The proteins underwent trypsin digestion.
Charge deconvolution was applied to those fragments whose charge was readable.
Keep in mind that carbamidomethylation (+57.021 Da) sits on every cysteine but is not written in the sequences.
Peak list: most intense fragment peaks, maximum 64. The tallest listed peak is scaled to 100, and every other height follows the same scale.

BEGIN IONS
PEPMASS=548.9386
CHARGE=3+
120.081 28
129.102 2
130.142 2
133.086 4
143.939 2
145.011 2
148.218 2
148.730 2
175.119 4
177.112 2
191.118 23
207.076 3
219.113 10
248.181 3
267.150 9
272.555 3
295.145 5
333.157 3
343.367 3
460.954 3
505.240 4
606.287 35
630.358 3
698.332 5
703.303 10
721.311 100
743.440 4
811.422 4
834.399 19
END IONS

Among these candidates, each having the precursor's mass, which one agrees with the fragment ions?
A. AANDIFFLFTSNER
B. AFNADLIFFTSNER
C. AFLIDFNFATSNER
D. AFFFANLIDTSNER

Answer: D
In terms of matched b and y ions, the counts are 3 for A, 5 for B, 4 for C and 8 for D.

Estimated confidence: confident, 99%
Fragment annotation: 721.311 is y6, 606.287 is y5, 120.081 is F immonium, 191.118 is a2, 834.399 is y7, 219.113 is b2, 703.303 is y6-H2O, 267.150 is internal FF-CO, 698.332 is b6, 295.145 is internal FF, 505.240 is y4, 811.422 is b7, 175.119 is y1, 333.157 is internal FAN